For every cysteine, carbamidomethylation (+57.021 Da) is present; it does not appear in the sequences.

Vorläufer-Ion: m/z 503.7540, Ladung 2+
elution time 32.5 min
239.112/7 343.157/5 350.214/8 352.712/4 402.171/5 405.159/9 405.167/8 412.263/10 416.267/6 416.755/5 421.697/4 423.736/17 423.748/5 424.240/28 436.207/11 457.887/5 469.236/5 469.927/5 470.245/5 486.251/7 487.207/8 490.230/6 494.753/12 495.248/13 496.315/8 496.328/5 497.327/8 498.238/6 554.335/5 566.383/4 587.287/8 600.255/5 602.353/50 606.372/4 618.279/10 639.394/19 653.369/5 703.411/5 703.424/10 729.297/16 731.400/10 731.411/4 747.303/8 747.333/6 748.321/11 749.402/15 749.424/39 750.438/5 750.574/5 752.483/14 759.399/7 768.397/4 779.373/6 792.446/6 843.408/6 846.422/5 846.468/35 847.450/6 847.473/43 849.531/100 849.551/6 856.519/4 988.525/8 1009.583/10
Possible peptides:
#1 CPFVNELK | firm, 98%
Elemental formula: C45H71N11O13S; Cleavages seen: 5 of 7; Observed mass: 1005.493 Da
Assignments:
602.353 y5
749.424 y6
846.468 y7
423.736 y7++
729.297 b6-H2O
495.248 prec-NH3++
494.753 prec-H2O++
618.279 b5
405.159 b3
587.287 internal PFVNE
747.303 b6
486.251 y4-NH3
490.230 internal FVNE
600.255 b5-H2O
731.411 y6-H2O

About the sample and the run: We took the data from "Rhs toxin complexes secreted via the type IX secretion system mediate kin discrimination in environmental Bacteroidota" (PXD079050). Sample: Chryseobacterium nematophagum. Conditions of this sample: material: culture supernatant (secreted proteins); genotype: wild type; time: overnight culture; extract: TCA precipitation. The protease used was trypsin. Measured on timsTOF HT.